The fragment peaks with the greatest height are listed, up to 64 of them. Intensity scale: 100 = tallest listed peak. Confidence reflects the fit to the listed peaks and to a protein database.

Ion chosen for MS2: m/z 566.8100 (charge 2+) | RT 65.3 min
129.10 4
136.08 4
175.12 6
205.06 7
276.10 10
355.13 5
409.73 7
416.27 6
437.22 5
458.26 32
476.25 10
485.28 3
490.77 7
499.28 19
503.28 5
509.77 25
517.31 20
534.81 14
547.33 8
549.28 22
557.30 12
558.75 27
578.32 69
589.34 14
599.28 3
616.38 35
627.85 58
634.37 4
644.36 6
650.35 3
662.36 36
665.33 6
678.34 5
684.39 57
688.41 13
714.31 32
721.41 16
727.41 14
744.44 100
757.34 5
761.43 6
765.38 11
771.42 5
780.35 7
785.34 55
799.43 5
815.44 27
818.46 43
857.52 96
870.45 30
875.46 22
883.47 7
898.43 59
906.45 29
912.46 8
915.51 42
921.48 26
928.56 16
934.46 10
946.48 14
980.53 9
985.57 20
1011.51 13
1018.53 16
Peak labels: 175.12 y1; 416.27 y4; 517.31 y5; 616.38 y6; 744.44 y7; 857.52 y8; 928.56 y9; 985.57 y10; 205.06 b2; 276.10 b3; 727.41 y7-NH3; 599.28 b6-NH3; 883.47 b9-H2O
Matches:
1. M(ox)GAIQVTALGR - 99%
Chemical formula: C47H85N15O15S
Calculated mass: 1131.6070 Da
Share of listed intensity explained: 26%
Bond coverage: 8 of 10
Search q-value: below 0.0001
From protein: Putative activating signal cointegrator 1 complex subunit 3 family 1 ASCC3L1 (BN1205_063760, A0A125YK31)
Organism: Toxoplasma gondii
Apparently also in the isolation window: RPTDEDAILVSAPATSRPNVR, 4+, precursor 567.06. Ions: 485.28 y4; 714.31 b6; 785.34 b7; 898.43 b8; 1011.51 b9

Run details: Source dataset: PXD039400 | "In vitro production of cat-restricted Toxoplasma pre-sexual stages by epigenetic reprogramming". Species in the dataset: Homo sapiens and Toxoplasma gondii RH. Recorded for this sample: strain: RH AP2XII-1 mAID / AP2XI-2 mAID; material: infected human foreskin fibroblast cells; genotype: AP2XII-1 and AP2XI-2 conditional double knockdown (auxin-inducible degron); treatment: indole-3-acetic acid (AP2 depletion); time: 48 h; medium: DMEM with 10% fetal bovine serum. The protein sample was treated with trypsin for digestion. Acquisition instrument: Q Exactive HF.